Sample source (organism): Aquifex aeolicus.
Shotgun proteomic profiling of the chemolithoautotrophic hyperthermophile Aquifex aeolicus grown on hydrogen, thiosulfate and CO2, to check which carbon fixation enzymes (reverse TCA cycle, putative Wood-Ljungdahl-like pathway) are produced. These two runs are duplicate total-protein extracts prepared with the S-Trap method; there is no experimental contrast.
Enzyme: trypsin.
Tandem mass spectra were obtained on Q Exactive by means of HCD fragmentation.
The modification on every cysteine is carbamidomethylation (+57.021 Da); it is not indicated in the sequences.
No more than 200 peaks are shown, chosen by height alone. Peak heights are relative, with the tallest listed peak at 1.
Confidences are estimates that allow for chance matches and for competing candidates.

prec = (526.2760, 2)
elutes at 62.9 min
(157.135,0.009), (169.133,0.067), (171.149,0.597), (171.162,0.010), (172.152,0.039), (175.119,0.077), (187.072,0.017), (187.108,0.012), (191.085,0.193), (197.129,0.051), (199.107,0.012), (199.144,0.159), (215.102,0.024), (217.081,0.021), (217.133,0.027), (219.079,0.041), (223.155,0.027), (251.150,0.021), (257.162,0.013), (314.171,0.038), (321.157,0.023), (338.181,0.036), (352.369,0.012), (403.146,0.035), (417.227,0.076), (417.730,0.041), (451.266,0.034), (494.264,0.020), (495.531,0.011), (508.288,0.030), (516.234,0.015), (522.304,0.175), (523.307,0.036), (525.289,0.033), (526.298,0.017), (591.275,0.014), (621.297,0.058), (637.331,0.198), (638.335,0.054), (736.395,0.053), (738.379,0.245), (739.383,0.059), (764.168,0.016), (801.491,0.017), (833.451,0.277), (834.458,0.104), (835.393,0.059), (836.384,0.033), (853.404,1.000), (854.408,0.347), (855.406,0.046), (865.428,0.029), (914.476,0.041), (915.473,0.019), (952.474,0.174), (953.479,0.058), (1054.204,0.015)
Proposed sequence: VVDTDALYR
Assignment confidence: high
Also possible: nothing close
Modified residues: none; Chemical formula: C46H74N12O16; Monoisotopic mass: 1050.5346 Da; Error: +2.7 ppm; Intensity explained: 72%; Cleavages seen: 8 of 8; From protein: D-lactate dehydrogenase (ldhA, O66939); Location: 234-242; Observed mass: 1050.537 Da; Order not fixed by the main ion series: none
What each peak is: 175.119 y1, 338.181 y2, 451.266 y3, 522.304 y4, 637.331 y5, 738.379 y6, 853.404 y7, 952.474 y8, 199.144 b2, 314.171 b3, 321.157 y2-NH3, 835.393 y7-H2O, 836.384 y7-NH3, 171.149 a2, 187.072 internal DA, 187.108 internal VD-CO, 215.102 internal VD, 217.081 internal DT, 403.146 internal DTDA, 172.152 a2 isotope, 523.307 y4 isotope, 638.335 y5 isotope, 739.383 y6 isotope, 854.408 y7 isotope, 855.406 y7 2nd isotope, 953.479 y8 isotope